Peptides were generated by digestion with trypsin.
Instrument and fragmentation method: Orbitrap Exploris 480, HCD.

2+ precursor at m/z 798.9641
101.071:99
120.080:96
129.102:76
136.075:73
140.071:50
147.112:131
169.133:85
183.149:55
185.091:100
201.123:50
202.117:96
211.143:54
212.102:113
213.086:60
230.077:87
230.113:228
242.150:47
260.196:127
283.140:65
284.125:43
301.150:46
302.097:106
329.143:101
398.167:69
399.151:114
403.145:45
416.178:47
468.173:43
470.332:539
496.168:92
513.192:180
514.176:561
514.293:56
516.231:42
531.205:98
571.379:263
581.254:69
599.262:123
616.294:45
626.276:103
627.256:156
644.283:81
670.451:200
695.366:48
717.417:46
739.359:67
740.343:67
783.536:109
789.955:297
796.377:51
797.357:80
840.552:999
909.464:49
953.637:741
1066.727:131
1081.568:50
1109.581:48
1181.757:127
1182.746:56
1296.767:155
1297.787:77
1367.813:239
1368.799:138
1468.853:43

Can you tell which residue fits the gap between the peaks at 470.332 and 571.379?
The spacing of 101.047 matches threonine (T), whose residue mass is 101.048.

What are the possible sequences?
- QTADDILGLVTPILK (confidence 99%)

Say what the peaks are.
101.071 a1
129.102 y1-H2O
147.112 y1
183.149 int(PI-CO)
201.123 int(VT)
202.117 a2
211.143 int(PI)
212.102 b2-H2O
213.086 b2-NH3
230.113 b2
260.196 y2
283.140 b3-H2O
284.125 b3-NH3
301.150 b3
302.097 int(ADD)
398.167 b4-H2O
399.151 b4-NH3
403.145 int(TADD)
416.178 b4
470.332 y4
513.192 b5-H2O
514.176 b5-NH3
531.205 b5
571.379 y5
616.294 a6
626.276 b6-H2O
627.256 b6-NH3
644.283 b6
670.451 y6
739.359 b7-H2O
740.343 b7-NH3
783.536 y7
789.955 prec-H2O^2+
796.377 b8-H2O
797.357 b8-NH3
840.552 y8
909.464 b9-H2O
953.637 y9
1066.727 y10
1109.581 b11-H2O
1181.757 y11
1296.767 y12
1367.813 y13
1468.853 y14